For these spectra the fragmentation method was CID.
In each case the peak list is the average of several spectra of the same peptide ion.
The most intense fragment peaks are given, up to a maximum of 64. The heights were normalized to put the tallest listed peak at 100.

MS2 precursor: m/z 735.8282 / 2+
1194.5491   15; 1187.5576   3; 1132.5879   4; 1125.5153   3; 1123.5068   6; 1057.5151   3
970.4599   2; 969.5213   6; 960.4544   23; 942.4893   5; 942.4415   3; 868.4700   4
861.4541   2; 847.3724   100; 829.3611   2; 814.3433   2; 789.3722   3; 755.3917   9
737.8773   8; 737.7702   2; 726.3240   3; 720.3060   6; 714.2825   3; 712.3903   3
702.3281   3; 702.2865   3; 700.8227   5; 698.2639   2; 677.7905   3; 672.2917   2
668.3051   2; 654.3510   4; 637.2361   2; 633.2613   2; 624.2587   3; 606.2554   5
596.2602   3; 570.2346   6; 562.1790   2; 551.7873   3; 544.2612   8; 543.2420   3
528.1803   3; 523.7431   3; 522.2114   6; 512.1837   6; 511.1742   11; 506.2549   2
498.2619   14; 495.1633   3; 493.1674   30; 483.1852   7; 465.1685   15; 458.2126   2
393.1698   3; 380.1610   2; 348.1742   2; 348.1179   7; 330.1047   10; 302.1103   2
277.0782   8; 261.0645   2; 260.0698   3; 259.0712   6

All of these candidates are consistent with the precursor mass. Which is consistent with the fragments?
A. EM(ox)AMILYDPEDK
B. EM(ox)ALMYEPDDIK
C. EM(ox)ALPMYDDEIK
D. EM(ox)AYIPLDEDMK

The peptide is EM(ox)AYIPLDEDMK (D). b and y ion matches: 4 for A, 4 for B, 4 for C and 11 for D.

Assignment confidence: 99%
Fragment matches: 259.0712 = b2-H2O, 277.0782 = b2, 330.1047 = b3-H2O, 348.1179 = b3, 393.1698 = y3, 483.1852 = a4, 493.1674 = b4-H2O, 511.1742 = b4, 512.1837 = b4 M+1, 522.2114 = y4, 570.2346 = int. PLDED, 596.2602 = a5, 606.2554 = b5-H2O, 624.2587 = b5, 637.2361 = y5, 829.3611 = y7-H2O, 847.3724 = y7, 942.4415 = y8-H2O, 960.4544 = y8, 1123.5068 = y9, 1194.5491 = y10